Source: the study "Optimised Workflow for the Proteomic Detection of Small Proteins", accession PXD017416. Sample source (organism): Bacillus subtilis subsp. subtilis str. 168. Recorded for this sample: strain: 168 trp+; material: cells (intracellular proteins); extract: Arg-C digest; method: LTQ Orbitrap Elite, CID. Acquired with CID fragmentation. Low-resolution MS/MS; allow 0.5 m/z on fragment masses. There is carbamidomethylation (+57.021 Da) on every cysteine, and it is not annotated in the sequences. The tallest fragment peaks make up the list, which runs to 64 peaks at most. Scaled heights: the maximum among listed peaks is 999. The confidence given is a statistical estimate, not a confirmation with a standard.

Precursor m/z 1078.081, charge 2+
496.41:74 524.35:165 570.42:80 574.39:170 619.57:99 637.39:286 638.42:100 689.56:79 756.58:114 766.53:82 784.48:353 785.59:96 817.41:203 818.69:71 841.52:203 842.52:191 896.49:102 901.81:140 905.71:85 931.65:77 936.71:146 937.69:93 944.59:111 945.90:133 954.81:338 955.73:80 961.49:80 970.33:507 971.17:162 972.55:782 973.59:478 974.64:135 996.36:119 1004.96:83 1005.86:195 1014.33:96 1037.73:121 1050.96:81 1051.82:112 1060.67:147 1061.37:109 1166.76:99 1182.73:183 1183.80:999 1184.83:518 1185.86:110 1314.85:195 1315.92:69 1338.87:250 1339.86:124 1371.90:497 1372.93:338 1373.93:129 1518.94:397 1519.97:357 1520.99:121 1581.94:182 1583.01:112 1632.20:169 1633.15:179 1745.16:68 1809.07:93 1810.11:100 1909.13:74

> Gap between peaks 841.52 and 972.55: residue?
The interval measures 131.03 and matches methionine (M), residue mass 131.04.

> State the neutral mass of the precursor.
Taking the proton mass 1.00728 off the m/z and then multiplying by 2 gives 2154.147 Da.

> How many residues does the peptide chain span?
Peptide length = 20 residues.

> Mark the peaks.
574.39 = y5, 689.56 = y6, 1183.80 = y11, 1314.85 = y12, 1371.90 = y13, 1518.94 = y14, 1745.16 = y16, 901.81 = y17^2, 970.33 = y18^2, 524.35 = b5, 637.39 = b6, 784.48 = b7, 841.52 = b8, 972.55 = b9, 1182.73 = b11, 1338.87 = b13, 1581.94 = b15, 1809.07 = b17, 954.81 = b18^2, 1166.76 = y11-NH3, 766.53 = b7-H2O, 496.41 = a5, 756.58 = a7, 944.59 = a9, 638.42 = b6 M+1, 785.59 = b7 M+1, 1184.83 = y11 M+1, 1315.92 = y12 M+1, 1339.86 = b13 M+1, 1372.93 = y13 M+1, 1519.97 = y14 M+1, 1583.01 = b15 M+1, 1810.11 = b17 M+1

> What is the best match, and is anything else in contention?
SEHGLLFGMPIGVKDNIVTK
Match confidence: high, 99%
Next best: none

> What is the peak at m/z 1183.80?
The annotation at m/z 1183.80 is y11, which stands for the last 11 residues (PIGVKDNIVTK), charge 1+.

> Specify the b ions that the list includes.
b5, b6, b7, b8, b9, b11, b13, b15, b17 and b18.

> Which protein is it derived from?
Glutamyl-tRNA(Gln) amidotransferase subunit A (gatA, O06491), residues 66 to 85.

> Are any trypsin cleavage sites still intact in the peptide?
1, namely after K14.